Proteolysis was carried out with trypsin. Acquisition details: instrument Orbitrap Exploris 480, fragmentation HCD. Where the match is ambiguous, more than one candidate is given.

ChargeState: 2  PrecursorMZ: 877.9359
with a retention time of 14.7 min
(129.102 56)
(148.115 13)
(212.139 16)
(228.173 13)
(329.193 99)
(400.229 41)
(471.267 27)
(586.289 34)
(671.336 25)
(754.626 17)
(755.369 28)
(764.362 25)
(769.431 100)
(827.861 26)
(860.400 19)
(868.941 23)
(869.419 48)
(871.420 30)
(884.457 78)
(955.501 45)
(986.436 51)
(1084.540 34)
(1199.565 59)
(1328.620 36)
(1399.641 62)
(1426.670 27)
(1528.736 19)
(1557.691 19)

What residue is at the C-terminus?
Arginine (R)

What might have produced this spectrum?
#1 KVQAEDEAN[Deamidated]GLQAAPGR, secure

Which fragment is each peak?
y3 = 329.193, y4 = 400.229, y5 = 471.267, y8 = 769.431, y9 = 884.457, y10 = 955.501, y11 = 1084.540, y12 = 1199.565, y13 = 1328.620, y14 = 1399.641, y15^2+ = 764.362, b2 = 228.173, b6 = 671.336, b8 = 871.420, b9 = 986.436, b14 = 1426.670, prec-H2O^2+ = 868.941, prec-NH3^2+ = 869.419